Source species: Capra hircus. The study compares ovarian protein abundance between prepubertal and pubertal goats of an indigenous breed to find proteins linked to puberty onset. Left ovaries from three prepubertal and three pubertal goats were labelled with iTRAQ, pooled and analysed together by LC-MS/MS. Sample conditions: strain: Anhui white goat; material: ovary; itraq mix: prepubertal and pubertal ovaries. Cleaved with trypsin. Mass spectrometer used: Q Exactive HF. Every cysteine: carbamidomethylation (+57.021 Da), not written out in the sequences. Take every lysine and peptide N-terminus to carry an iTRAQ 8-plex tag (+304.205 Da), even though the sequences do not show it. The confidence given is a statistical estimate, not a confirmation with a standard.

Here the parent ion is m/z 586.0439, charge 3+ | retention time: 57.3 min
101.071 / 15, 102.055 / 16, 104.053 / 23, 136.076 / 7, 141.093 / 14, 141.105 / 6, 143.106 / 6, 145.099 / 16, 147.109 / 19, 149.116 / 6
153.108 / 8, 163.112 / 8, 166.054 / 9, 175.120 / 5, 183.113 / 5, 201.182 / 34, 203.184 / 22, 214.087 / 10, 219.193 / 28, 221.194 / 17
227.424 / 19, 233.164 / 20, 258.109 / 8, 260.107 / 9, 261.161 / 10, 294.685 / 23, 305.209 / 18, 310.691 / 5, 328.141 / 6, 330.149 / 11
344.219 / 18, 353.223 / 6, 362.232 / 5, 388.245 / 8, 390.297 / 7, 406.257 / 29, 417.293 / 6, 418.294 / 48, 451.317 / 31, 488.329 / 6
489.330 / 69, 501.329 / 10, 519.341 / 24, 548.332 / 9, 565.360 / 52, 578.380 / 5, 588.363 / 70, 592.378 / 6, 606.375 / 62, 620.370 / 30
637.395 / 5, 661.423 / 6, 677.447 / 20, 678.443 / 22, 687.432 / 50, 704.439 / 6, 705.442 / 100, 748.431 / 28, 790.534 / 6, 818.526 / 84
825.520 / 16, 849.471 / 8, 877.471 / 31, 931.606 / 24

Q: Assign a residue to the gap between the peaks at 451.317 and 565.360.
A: The distance between the peaks is 114.043, which fits the residue mass of asparagine (N), 114.043.

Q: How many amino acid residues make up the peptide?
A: Residues: 10.

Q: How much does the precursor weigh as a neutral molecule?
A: Applying (m/z − 1.00728) × 3 yields 1755.110 Da.

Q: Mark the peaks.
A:
451.317: y1
565.360: y2
678.443: y3
406.257: b1
519.341: b2
606.375: b3
705.442: b4
818.526: b5
931.606: b6
548.332: y2-NH3
661.423: y3-NH3
501.329: b2-H2O
588.363: b3-H2O
687.432: b4-H2O
578.380: a3
677.447: a4
790.534: a5
233.164: internal LF-CO
261.161: internal LF

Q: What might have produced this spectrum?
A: TISVILFLNK [99%]

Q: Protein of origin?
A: Guanine nucleotide-binding protein G(s) subunit alpha (A0A8C2NUC7), residues 898 to 907 (other genes whose proteins hold it: 4).

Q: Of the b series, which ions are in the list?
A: b1, b2, b3, b4, b5 and b6.

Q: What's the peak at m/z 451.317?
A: m/z 451.317 = y1; the last residue (K), charge 1+.